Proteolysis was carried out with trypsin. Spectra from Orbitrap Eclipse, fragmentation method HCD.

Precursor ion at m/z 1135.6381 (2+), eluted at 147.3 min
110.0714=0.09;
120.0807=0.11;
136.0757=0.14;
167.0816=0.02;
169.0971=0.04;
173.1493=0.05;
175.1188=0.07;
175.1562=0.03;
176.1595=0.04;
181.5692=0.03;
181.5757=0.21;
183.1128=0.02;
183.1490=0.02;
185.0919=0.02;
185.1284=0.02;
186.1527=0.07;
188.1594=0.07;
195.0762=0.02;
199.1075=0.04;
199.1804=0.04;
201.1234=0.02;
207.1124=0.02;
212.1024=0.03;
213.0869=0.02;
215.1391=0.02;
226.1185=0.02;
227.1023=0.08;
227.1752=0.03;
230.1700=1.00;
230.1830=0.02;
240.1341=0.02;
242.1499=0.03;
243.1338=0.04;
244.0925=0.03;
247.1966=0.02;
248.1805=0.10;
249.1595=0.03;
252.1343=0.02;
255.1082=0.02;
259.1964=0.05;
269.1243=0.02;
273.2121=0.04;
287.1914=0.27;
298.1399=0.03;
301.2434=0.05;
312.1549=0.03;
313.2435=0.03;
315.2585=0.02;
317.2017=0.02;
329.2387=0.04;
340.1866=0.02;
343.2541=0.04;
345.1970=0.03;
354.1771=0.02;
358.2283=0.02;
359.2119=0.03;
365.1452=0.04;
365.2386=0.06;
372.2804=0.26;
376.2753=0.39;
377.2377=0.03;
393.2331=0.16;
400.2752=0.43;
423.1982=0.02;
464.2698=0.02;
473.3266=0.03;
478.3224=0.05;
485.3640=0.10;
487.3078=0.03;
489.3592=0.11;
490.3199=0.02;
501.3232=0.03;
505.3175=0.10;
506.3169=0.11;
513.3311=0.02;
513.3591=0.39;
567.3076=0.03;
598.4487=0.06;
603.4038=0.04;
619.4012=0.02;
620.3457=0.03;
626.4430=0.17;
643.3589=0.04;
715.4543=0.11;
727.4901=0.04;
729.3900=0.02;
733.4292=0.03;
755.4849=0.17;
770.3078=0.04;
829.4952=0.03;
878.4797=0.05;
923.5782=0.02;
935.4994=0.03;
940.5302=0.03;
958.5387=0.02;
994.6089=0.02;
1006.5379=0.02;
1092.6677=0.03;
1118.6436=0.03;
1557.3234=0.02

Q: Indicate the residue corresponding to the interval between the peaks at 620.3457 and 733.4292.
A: It works out to 113.0835, which fits leucine or isoleucine (L/I) (residue mass 113.0841).

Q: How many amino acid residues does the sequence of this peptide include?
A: Residue count: 17.

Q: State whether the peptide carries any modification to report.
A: Yes, a TMT 6/10/11-plex tag on the N-terminus and a TMT 6/10/11-plex tag on K17.

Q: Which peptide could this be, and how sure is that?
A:
1. [TMT6plex]-YILSGDGAGTLFIIDEK[TMT6plex] (confidence 0.99)

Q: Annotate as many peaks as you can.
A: tag ion = 230.1700, y1 = 376.2753, b1 = 393.2331, imm(Y) = 136.0757, b2 = 506.3169, imm(F) = 120.0807, y2 = 505.3175, a1 = 365.2386, b6 = 878.4797, a2 = 478.3224, y4 = 733.4292, y2-H2O = 487.3078, b7 = 935.4994, y3 = 620.3457, b3 = 619.4012, b8 = 1006.5379

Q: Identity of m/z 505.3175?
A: At m/z 505.3175: y2, corresponding to the last 2 residues (EK), charge 1+.

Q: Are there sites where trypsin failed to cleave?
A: No site was missed.

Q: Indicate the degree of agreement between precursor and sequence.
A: The expected m/z is 1135.6378, making the error +0.2 ppm.

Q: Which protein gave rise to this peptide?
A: Cadherin-10 (Cdh10, P70408), residues 91 to 107.